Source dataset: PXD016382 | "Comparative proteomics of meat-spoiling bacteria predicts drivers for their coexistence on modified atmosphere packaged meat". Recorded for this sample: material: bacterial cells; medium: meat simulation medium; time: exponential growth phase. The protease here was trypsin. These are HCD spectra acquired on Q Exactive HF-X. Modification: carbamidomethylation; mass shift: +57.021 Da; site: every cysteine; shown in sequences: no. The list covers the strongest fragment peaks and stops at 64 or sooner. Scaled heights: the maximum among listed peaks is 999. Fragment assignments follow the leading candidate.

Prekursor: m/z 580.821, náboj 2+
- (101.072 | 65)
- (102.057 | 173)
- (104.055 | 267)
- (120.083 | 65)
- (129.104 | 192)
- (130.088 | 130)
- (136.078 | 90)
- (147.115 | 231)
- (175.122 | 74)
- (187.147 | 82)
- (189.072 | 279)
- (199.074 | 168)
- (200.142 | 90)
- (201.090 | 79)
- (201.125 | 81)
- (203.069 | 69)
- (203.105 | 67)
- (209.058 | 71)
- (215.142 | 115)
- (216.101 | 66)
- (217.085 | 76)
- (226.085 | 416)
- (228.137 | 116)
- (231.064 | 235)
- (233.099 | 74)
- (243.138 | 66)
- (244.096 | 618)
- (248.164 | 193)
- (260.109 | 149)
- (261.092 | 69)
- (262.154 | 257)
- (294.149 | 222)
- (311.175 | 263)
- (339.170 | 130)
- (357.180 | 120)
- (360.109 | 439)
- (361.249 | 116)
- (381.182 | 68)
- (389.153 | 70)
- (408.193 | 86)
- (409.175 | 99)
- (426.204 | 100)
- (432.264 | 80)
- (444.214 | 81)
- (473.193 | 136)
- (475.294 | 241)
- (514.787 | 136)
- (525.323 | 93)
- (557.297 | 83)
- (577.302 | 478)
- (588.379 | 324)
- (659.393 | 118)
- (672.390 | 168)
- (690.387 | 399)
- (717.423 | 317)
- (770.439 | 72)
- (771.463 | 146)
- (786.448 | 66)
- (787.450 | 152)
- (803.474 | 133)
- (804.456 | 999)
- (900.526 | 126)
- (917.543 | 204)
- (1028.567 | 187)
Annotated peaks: a1+ (102.057); y1-H2O+ (129.104); y1-NH3+ (130.088); y1+ (147.115); LT-CO internal (187.147); SE-H2O internal (199.074); NI-CO internal (200.142); IS internal (201.125); LT internal (215.142); a2+ (216.101); SE internal (217.085); b2-H2O+ (226.085); NI internal (228.137); EI internal (243.138); b2+ (244.096); y2+ (248.164); b3-H2O+ (339.170); b3+ (357.180); y3+ (361.249); b4-H2O+ (426.204); b4+ (444.214); y4+ (475.294); y5+ (588.379); y6+ (717.423); y7-H2O+ (786.448); y7+ (804.456); y8+ (917.543)
Putative IDs:
- ENISEINLTK (99%)
PTMs: none
Calculated mass: 1159.6085 Da
Matched intensity: 49%
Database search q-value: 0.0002
Source protein: DNA gyrase subunit A (gyrA, A0AAW9K1X2)
Residues: 7-16
Organism: Carnobacterium maltaromaticum
Likely interfering peptide: DDELITVDSR/2 at m/z 581.79, with y1+ (175.122); b2+ (231.064); y2+ (262.154); b3+ (360.109); b4+ (473.193); y5+ (577.302); y6+ (690.387); y7+ (803.474)